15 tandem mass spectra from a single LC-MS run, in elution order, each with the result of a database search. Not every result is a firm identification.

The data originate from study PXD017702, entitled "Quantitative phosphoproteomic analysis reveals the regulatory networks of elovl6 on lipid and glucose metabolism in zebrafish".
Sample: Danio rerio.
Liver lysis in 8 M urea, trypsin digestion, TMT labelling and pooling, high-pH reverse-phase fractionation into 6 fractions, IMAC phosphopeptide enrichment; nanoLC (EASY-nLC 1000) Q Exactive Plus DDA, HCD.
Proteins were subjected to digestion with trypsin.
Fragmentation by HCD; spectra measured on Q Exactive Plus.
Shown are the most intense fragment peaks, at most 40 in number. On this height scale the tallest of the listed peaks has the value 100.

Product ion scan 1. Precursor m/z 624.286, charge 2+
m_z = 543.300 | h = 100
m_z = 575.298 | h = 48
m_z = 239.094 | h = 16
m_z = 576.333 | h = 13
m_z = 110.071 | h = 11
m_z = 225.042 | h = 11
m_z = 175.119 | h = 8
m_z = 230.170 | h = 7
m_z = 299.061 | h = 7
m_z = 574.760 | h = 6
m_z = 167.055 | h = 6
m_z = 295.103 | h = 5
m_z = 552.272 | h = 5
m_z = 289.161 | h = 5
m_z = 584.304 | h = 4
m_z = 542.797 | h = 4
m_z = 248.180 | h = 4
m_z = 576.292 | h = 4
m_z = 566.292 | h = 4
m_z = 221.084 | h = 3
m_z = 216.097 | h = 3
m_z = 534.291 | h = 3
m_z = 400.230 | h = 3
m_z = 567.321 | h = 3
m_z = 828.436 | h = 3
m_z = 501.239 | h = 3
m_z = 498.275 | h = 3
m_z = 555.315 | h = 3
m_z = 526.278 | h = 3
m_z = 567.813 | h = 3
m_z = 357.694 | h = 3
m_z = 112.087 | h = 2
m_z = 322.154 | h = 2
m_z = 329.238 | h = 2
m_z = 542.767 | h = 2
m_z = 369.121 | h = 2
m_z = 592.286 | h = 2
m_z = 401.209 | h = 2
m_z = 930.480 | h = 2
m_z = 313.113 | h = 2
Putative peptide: (tmt)-VQS(ph)SQSM(ox)R - 40%; or (tmt)-VQSSQS(ph)M(ox)R - 25%; or (tmt)-VQSS(ph)QSM(ox)R - 25%
Positional isomers that this scan does not fully resolve.
From protein: Rho-associated protein kinase 2 (rock2a, A0AB32U3E8) | Location: 1356-1363 | Neutral mass: 1246.557 Da
Marked peaks, taking the likeliest candidate:
112.087	immonium R-NH3
175.119	y1
230.170	cleaved tag
322.154	y2
329.238	b1
575.298	p-H3PO4^2
592.286	p-CH4SO^2
828.436	b6-H3PO4

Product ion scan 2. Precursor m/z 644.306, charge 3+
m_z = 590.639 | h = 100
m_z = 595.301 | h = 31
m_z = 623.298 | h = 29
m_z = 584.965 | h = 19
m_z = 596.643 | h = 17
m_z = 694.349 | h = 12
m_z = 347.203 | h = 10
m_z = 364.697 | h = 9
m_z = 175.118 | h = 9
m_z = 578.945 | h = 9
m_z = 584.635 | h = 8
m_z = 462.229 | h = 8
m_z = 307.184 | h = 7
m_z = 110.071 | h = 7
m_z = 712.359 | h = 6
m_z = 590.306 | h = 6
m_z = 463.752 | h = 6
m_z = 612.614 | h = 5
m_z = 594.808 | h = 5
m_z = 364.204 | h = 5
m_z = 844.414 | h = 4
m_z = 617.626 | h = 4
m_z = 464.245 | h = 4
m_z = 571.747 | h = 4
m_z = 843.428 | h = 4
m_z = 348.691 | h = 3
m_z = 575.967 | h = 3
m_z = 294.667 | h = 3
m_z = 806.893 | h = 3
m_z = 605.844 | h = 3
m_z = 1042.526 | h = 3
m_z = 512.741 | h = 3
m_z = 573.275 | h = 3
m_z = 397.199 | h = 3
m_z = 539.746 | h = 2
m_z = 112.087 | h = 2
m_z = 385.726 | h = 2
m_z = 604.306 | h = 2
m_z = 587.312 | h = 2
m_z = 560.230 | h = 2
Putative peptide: (tmt)-RTGS(ph)NAQAM(ox)LNDTAR - 75%; or (tmt)-RT(ph)GSNAQAM(ox)LNDTAR - 15%
Positional isomers that this scan does not fully resolve.
From protein: Phospholemman isoform X1 (fxyd3, A0AC58HGF2) | Location: 71-85 | Neutral mass: 1929.896 Da
Marked peaks, taking the likeliest candidate:
112.087	immonium R-NH3
175.118	y1
307.184	b4-H3PO4^2
347.203	y3
364.204	b5-H3PO4^2
462.229	y4
463.752	b7-H3PO4^2
512.741	b7^2
539.746	b8-NH3^2
843.428	y8-CH4SO
1042.526	y10-CH4SO

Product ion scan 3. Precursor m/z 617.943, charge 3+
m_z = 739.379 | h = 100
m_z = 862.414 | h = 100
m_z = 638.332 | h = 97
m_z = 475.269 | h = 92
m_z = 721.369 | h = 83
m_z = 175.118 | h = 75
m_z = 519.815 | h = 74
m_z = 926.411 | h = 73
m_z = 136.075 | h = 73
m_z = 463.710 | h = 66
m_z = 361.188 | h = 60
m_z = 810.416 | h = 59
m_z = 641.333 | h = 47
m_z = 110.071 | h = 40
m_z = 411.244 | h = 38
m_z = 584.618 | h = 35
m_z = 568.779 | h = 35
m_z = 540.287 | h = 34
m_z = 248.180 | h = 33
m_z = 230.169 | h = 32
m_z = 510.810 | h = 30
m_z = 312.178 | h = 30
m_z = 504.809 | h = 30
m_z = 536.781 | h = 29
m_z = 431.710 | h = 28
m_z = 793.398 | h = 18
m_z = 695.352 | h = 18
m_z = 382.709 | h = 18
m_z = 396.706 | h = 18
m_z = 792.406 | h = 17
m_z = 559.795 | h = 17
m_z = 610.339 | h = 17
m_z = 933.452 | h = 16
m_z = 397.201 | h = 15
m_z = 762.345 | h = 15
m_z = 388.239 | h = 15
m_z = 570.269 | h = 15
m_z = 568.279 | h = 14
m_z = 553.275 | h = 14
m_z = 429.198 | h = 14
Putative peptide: (tmt)-SASYTASS(ph)M(ox)TEVHR - 90%; or (tmt)-SASYTAS(ph)SM(ox)TEVHR - 5%
Positional isomers that this scan does not fully resolve.
Intensity explained: 57% | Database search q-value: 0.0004 | From protein: Calcitonin gene-related peptide type 1 receptor (calcrlb, I3IRX3) | Location: 422-435 | Neutral mass: 1850.807 Da
Marked peaks, taking the likeliest candidate:
110.071	immonium H
136.075	immonium Y
175.118	y1
230.169	cleaved tag
312.178	y2
388.239	b2
411.244	y3
429.198	y7-H3PO4^2
475.269	b3
540.287	y4
610.339	a4
638.332	b4
641.333	y5
721.369	b5-H2O
739.379	b5
792.406	b6-H2O
810.416	b6
926.411	p^2

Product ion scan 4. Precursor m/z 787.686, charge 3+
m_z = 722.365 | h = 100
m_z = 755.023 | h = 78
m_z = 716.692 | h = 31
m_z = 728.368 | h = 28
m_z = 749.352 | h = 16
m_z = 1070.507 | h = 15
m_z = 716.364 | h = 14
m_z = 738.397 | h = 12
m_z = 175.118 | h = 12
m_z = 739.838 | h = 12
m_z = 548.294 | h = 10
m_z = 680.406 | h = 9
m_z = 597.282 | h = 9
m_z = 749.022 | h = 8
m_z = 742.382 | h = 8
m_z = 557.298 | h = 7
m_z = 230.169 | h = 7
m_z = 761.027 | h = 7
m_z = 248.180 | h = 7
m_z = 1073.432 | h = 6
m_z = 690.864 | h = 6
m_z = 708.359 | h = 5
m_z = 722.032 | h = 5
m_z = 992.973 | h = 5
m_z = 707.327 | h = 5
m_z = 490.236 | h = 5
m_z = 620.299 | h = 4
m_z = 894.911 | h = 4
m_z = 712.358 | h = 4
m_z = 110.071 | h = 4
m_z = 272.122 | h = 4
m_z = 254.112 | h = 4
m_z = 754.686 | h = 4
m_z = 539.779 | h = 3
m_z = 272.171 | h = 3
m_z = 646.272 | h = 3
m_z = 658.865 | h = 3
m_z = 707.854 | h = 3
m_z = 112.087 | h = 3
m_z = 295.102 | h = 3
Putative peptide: (tmt)-S(ph)GSRRGS(ph)VDYSLSPSSSSR - 35%; or (tmt)-SGS(ph)RRGS(ph)VDYSLSPSSSSR - 25%; or (tmt)-S(ph)GS(ph)RRGSVDYSLSPSSSSR - 25%
Positional isomers that this scan does not fully resolve.
From protein: Desmoplakin-B (dspb, A0A8M9PQ61) | Location: 2172-2190 | Neutral mass: 2360.036 Da
Marked peaks, taking the likeliest candidate:
112.087	immonium R-NH3
175.118	y1
230.169	cleaved tag
254.112	int SPS-H2O
272.122	int SPS
490.236	b7-H3PO4^2
597.282	b9-H3PO4^2
620.299	y6
646.272	b9^2
707.327	y7
755.023	p-H3PO4^3
1070.507	y10

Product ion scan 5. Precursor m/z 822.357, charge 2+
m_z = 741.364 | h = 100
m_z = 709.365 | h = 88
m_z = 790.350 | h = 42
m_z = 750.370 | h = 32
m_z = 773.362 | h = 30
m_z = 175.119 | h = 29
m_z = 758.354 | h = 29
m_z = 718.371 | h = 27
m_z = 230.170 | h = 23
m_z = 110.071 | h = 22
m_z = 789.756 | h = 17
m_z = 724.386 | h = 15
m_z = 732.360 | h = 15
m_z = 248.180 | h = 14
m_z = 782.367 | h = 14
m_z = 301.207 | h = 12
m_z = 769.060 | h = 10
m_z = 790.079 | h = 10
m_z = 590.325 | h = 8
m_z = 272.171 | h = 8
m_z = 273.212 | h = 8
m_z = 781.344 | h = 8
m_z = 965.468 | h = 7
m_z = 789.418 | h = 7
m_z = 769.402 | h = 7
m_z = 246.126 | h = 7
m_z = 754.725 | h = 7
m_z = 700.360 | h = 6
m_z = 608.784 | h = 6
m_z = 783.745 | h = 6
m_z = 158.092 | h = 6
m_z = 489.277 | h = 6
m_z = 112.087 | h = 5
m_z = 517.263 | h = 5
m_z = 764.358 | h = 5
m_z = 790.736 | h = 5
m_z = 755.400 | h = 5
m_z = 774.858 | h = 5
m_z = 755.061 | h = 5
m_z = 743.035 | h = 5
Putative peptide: (tmt)-AM(ox)S(ph)M(ox)YETGSGLR - 85%
Intensity explained: 27% | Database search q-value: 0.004 | From protein: Zgc:158416 (git2b, A1L1V5) | Location: 501-512 | Neutral mass: 1642.699 Da
Marked peaks:
112.087	immonium R-NH3
158.092	y1-NH3
175.119	y1
230.170	cleaved tag
273.212	a1
301.207	b1
489.277	y5
517.263	b3-H3PO4
590.325	y6
773.362	p-H3PO4^2
790.350	p-CH4SO^2
965.468	y9-CH4SO

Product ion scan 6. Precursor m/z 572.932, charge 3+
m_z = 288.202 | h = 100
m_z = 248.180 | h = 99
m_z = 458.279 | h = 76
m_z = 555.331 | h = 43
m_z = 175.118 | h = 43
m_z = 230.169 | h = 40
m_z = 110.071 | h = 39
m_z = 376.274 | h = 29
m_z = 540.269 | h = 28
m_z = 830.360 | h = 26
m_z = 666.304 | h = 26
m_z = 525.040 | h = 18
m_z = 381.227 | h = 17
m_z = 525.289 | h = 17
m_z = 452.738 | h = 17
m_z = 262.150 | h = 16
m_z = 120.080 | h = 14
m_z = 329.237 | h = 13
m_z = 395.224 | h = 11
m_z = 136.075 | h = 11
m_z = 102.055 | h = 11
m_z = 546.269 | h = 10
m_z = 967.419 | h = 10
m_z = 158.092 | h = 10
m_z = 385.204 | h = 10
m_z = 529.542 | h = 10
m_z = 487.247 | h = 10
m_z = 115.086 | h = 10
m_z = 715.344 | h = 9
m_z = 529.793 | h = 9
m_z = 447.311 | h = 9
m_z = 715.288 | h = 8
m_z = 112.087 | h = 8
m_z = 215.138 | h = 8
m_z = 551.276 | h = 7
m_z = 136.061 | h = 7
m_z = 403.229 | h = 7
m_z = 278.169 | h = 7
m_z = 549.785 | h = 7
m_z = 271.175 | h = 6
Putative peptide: (tmt)-VEPPHDS(ph)QDDLR - 99%
Intensity explained: 63% | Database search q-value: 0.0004 | From protein: Transmembrane protein 94 isoform X1 (tmem94, A0A8M9QJ95) | Location: 442-453 | Neutral mass: 1715.774 Da
Marked peaks:
102.055	immonium E
110.071	immonium H
112.087	immonium R-NH3
158.092	y1-NH3
175.118	y1
230.169	cleaved tag
271.175	y2-NH3
288.202	y2
329.237	b1
395.224	b5^2
403.229	y3
452.738	b6^2
458.279	b2
487.247	b7-H3PO4^2
540.269	p-H3PO4^3
551.276	b8-H3PO4^2
555.331	b3
666.304	b10-H3PO4^2
715.288	b10^2
830.360	y7-H3PO4
967.419	y8-H3PO4

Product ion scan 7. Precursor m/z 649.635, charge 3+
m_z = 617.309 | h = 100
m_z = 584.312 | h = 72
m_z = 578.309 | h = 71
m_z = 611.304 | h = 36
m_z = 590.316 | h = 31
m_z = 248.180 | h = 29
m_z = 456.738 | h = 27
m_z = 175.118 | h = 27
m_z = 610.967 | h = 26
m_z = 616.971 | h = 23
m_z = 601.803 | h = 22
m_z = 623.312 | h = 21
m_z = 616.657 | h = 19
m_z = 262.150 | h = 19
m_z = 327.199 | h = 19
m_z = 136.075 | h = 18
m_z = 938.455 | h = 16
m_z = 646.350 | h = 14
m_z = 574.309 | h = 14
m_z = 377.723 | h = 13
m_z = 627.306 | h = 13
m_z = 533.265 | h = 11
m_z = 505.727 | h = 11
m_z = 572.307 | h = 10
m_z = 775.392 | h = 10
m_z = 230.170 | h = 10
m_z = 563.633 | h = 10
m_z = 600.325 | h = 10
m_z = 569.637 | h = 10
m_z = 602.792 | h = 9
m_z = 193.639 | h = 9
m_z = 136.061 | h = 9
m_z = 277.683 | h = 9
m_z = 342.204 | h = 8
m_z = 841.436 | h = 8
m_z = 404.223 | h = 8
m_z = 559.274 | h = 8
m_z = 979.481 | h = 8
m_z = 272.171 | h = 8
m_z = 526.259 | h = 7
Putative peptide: (tmt)-RTPS(ph)TSS(ph)TLTYSTR - 45%; or (tmt)-RTPS(ph)TS(ph)STLTYSTR - 20%; or (tmt)-RT(ph)PSTSS(ph)TLTYSTR - 15%; or (tmt)-RT(ph)PSTS(ph)STLTYSTR - 5%
Positional isomers that this scan does not fully resolve.
From protein: E3 ubiquitin-protein ligase TRAF7 (traf7, A1L1U9) | Location: 27-40 | Neutral mass: 1945.883 Da
Marked peaks, taking the likeliest candidate:
136.075	immonium Y
175.118	y1
193.639	b1^2
230.170	cleaved tag
327.199	b4-H3PO4^2
377.723	b5-H3PO4^2
526.259	y4
616.971	p-H3PO4^3
627.306	y5
841.436	y7

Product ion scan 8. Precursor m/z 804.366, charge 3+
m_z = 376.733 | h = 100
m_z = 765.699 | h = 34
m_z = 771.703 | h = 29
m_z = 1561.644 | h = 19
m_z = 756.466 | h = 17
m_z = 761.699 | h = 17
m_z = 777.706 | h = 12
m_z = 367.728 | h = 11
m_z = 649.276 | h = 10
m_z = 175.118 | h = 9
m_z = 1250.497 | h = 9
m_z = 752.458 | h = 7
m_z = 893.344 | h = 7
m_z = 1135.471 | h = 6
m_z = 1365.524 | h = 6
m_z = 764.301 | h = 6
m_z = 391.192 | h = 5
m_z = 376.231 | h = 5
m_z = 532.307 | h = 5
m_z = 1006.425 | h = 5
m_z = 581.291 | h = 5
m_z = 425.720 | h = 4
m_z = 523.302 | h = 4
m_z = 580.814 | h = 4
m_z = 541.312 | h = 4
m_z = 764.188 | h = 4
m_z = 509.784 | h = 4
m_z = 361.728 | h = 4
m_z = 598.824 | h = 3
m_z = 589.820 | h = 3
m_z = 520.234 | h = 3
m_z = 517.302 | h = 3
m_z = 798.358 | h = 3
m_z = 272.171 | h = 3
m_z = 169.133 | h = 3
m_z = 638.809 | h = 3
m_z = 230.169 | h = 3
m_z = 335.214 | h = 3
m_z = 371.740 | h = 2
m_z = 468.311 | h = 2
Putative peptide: (tmt)-VRPST(ph)PVDDELEDEESER - 98%
Intensity explained: 65% | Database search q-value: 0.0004 | From protein: Histone-lysine N-methyltransferase SETD1B-A (setd1ba, Q1LY77) | Location: 910-927 | Neutral mass: 2410.076 Da
Marked peaks:
175.118	y1
230.169	cleaved tag
335.214	b4^2
376.733	b5-H3PO4^2
391.192	y3
425.720	b5^2
468.311	b2-NH3
520.234	y4
532.307	b8-H3PO4^2
581.291	b8^2
589.820	b9-H3PO4^2
638.809	b9^2
649.276	y5
752.458	b5-H3PO4
764.301	y6
771.703	p-H3PO4^3
798.358	p-H2O^3
893.344	y7
1006.425	y8
1135.471	y9
1250.497	y10
1365.524	y11
1561.644	y13

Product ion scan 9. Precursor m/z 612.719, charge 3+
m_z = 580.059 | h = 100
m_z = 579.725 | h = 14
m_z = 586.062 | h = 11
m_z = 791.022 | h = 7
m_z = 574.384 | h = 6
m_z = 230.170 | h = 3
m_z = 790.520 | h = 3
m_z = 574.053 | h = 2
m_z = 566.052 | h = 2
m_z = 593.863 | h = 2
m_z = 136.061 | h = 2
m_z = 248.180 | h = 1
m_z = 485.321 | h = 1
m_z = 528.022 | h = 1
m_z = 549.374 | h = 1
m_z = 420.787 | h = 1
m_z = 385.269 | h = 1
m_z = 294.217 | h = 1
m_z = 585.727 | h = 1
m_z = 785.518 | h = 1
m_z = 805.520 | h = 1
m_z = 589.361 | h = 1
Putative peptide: (tmt)-K(tmt)LS(ph)ALGVK(tmt)PR - 90%
Intensity explained: 66% | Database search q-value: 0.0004 | From protein: Rho GTPase-activating protein 35 (arhgap35a, E7F8G5) | Location: 1169-1178 | Neutral mass: 1835.135 Da
Marked peaks:
230.170	cleaved tag
294.217	b1^2
385.269	b3-H3PO4^2
420.787	b4-H3PO4^2
485.321	y7^2
580.059	p-H3PO4^3
785.518	y5

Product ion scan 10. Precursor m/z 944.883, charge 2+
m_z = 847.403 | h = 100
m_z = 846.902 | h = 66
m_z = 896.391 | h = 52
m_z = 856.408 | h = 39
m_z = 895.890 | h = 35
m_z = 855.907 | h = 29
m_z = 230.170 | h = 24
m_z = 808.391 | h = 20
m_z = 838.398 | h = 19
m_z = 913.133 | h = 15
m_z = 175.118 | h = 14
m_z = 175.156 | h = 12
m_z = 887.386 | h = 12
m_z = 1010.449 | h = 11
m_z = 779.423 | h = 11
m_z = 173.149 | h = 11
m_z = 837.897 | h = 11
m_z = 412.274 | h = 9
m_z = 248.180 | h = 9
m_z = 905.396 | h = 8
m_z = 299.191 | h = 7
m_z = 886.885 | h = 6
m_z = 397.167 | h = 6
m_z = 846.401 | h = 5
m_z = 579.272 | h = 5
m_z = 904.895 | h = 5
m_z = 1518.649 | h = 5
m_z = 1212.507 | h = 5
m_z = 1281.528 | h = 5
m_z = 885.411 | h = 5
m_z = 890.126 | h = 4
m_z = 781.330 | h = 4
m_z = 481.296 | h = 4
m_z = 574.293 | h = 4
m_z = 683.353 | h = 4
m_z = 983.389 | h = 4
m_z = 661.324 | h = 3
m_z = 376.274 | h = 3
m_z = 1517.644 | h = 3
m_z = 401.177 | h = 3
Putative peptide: (tmt)-S(ph)LS(ph)SDSDFSGVNER - 99%
Intensity explained: 34% | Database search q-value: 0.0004 | From protein: Nucleoside diphosphate kinase (nme4, A0AB40E4T4) | Location: 33-46 | Neutral mass: 1887.751 Da
Marked peaks:
175.118	y1
230.170	cleaved tag
397.167	b1
401.177	y3-NH3
412.274	b2-H3PO4
574.293	y5
579.272	b3-H3PO4
661.324	y6
781.330	b5-H3PO4
808.391	y7
895.890	p-H3PO4^2
896.391	p-H3PO4^2 isotope
983.389	b7-H3PO4
1010.449	y9
1212.507	y11
1281.528	y12-H3PO4

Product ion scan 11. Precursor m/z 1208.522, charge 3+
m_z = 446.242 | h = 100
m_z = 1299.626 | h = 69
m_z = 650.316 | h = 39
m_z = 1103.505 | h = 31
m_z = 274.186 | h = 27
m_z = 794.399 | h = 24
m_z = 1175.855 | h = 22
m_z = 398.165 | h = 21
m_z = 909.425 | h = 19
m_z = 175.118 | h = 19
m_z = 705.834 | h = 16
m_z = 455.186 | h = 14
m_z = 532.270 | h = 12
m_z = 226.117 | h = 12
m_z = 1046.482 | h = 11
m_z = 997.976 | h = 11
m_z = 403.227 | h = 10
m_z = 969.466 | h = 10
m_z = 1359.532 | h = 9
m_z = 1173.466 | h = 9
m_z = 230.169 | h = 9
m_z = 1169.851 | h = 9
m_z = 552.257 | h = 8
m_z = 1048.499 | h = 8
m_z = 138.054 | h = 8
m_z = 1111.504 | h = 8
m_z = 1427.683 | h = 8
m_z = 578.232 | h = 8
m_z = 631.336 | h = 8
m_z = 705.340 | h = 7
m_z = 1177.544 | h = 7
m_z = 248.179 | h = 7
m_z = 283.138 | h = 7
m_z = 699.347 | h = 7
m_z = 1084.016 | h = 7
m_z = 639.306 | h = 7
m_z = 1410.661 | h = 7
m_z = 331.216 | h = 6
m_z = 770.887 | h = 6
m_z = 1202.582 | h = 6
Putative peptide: (tmt)-TDPSS(ph)DDEDADATGPQGDIQPVGHDYVEEVR - 70%; or (tmt)-TDPS(ph)SDDEDADATGPQGDIQPVGHDYVEEVR - 25%
Positional isomers that this scan does not fully resolve.
From protein: Zinc finger RNA-binding protein (zfr2, A0A8M2B8G8) | Location: 490-520 | Neutral mass: 3622.544 Da
Marked peaks, taking the likeliest candidate:
175.118	y1
226.117	int PQ
230.169	cleaved tag
274.186	y2
283.138	int GPQ
331.216	b1
398.165	int PQGD
403.227	y3
446.242	b2
532.270	y4
552.257	y9^2
631.336	y5
639.306	int PQGDIQ
650.316	y11^2
699.347	b5-H3PO4
705.340	y12-H2O^2
705.834	y12-NH3^2
770.887	y13^2
794.399	y6
909.425	y7
969.466	y17^2
997.976	y18^2
1046.482	y8
1048.499	y19^2
1084.016	y20^2
1103.505	y9
1173.466	b9-H3PO4
1175.855	p-H3PO4^3
1202.582	y10
1299.626	y11
1359.532	b11-H3PO4
1410.661	y12-NH3
1427.683	y12

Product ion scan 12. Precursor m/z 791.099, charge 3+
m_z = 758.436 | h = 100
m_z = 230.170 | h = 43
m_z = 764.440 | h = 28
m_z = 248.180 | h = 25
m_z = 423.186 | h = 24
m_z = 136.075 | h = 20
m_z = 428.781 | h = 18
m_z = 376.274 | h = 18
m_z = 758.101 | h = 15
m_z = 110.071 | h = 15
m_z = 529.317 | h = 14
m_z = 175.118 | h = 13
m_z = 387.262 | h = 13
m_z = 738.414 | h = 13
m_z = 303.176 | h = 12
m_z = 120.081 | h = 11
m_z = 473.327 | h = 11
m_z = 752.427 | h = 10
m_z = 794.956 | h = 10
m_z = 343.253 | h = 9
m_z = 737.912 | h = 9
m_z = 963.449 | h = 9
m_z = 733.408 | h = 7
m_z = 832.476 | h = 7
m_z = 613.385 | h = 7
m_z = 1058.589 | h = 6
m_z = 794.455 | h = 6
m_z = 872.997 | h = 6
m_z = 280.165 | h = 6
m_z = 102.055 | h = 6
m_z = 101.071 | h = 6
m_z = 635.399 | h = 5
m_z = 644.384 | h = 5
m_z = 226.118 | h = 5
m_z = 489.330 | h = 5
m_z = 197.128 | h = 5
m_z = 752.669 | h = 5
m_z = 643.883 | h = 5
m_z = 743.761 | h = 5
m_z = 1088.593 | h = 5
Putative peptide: (tmt)-LADFGVAGQLTDT(ph)QIK(tmt)R - 95%; or (tmt)-LADFGVAGQLT(ph)DTQIK(tmt)R - 5%
Positional isomers that this scan does not fully resolve.
Intensity explained: 47% | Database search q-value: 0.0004 | Neutral mass: 2370.275 Da
Marked peaks, taking the likeliest candidate:
101.071	immonium Q
120.081	immonium F
175.118	y1
230.170	cleaved tag
343.253	b1
387.262	y4^2
428.781	y5-H3PO4^2
529.317	b3
733.408	b5
758.436	p-H3PO4^3
832.476	b6
872.997	y14-H3PO4^2
1088.593	b9

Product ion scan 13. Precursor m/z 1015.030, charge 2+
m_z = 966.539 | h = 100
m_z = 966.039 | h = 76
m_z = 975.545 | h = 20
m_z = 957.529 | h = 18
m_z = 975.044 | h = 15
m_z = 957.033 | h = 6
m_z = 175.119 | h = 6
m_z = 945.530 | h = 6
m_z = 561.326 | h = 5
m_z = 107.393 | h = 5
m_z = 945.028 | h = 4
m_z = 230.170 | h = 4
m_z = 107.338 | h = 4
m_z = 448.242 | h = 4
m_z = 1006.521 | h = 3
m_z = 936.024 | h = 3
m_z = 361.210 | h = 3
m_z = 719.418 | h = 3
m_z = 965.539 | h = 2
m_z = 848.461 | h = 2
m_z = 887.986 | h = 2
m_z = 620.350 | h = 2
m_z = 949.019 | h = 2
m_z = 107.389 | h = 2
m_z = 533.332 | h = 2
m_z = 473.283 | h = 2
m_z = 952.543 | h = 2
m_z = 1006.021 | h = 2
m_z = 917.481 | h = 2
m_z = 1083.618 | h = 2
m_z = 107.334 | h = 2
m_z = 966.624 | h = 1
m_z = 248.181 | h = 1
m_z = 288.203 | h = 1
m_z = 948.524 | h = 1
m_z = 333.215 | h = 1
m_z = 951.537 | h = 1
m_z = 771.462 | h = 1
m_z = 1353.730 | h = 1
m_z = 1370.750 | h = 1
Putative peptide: (tmt)-MSLPLSRS(ph)EVFGQLR - 80%; or (tmt)-MSLPLS(ph)RSEVFGQLR - 20%
Positional isomers that this scan does not fully resolve.
From protein: Glucose-6-phosphate 1-dehydrogenase (g6pd, A0A8M2B959) | Location: 22-36 | Neutral mass: 2028.045 Da
Marked peaks, taking the likeliest candidate:
175.119	y1
230.170	cleaved tag
288.203	y2
333.215	a1
361.210	b1
448.242	b2
473.283	y4
533.332	a3
561.326	b3
620.350	y5
719.418	y6
771.462	b5
848.461	y7
917.481	y8-H3PO4
966.039	p-H3PO4^2
966.539	p-H3PO4^2 isotope
1006.021	p-H2O^2
1006.521	p-NH3^2
1083.618	b8-H3PO4
1370.750	y12-H3PO4

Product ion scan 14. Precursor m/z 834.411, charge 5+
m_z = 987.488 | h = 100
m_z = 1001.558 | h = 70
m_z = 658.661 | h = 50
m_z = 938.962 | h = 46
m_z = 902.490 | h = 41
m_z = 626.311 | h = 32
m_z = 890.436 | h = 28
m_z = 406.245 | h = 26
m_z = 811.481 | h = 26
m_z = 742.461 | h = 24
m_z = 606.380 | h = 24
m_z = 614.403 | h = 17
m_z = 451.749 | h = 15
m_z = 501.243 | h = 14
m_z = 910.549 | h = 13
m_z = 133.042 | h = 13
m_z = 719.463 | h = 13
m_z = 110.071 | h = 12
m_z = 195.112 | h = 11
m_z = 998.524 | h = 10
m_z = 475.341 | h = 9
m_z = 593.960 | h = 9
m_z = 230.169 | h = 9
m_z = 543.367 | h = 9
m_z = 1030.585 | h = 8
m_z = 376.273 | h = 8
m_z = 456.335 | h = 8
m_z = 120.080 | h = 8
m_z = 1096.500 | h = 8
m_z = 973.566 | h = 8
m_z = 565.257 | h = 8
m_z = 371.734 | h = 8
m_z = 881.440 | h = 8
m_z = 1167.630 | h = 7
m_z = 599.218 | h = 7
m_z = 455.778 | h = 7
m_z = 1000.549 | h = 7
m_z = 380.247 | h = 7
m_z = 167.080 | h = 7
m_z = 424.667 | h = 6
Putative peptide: (tmt)-LLSAQC(cam)VPS(ph)PPAS(ph)PTSLVPPPSADYTDSSHIMK(tmt)V - 60%; or (tmt)-LLSAQC(cam)VPS(ph)PPASPTS(ph)LVPPPSADYTDSSHIMK(tmt)V - 15%; or (tmt)-LLSAQC(cam)VPSPPAS(ph)PTS(ph)LVPPPSADYTDSSHIMK(tmt)V - 5%; or (tmt)-LLSAQC(cam)VPS(ph)PPASPT(ph)SLVPPPSADYTDSSHIMK(tmt)V - 5%
Positional isomers that this scan does not fully resolve.
From protein: Pleckstrin homology domain-containing family A member 6 isoform X1 (plekha6, A0AC58GSS8) | Location: 1144-1177 | Neutral mass: 4167.019 Da
Marked peaks, taking the likeliest candidate:
110.071	immonium H
133.042	immonium C(cam)
195.112	int PP
230.169	cleaved tag
456.335	b2
475.341	y2
543.367	b3
565.257	int PPPSAD
593.960	y14^3
606.380	y3
614.403	b4
626.311	y15^3
658.661	y16^3
719.463	y4
742.461	b5
890.436	y14^2
902.490	b6
938.962	y15^2
973.566	a7
987.488	y16^2
1001.558	b7
1030.585	y7
1167.630	b9-H3PO4

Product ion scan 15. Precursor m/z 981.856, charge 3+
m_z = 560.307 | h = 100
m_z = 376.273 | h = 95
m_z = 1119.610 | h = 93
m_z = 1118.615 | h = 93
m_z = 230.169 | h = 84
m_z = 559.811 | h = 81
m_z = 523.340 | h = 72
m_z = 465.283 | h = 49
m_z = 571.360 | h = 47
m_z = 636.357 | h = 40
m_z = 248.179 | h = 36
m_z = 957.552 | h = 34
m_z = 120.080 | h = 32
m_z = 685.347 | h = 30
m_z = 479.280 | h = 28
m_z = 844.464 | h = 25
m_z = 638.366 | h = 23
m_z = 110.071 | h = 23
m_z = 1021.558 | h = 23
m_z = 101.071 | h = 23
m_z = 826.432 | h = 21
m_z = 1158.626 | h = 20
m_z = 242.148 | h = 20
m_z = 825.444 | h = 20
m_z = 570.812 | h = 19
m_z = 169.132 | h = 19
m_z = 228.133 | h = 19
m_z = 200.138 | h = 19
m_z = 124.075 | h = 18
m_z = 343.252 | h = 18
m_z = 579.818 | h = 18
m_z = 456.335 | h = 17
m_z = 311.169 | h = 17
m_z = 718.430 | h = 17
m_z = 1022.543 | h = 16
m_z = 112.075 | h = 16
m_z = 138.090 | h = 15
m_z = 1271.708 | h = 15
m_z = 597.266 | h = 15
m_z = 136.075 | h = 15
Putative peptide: (tmt)-LLDFGS(ph)LSNLQVTQPPVGMNFK(tmt) - 95%
Intensity explained: 63% | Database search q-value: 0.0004 | From protein: Small ribosomal subunit protein eS17 (zgc:114188, Q5BJA1) | Location: 108-129 | Neutral mass: 2942.546 Da
Marked peaks:
101.071	immonium Q
120.080	immonium F
200.138	int NL-CO
228.133	int NL
230.169	cleaved tag
242.148	int LQ
343.252	b1
376.273	y1
456.335	b2
523.340	y2
559.811	y8^2
571.360	b3
718.430	b4
825.444	y5
844.464	y13^2
957.552	b7-H3PO4
1021.558	y7
1118.615	y8
1119.610	y8 isotope
1158.626	b9-H3PO4
1271.708	b10-H3PO4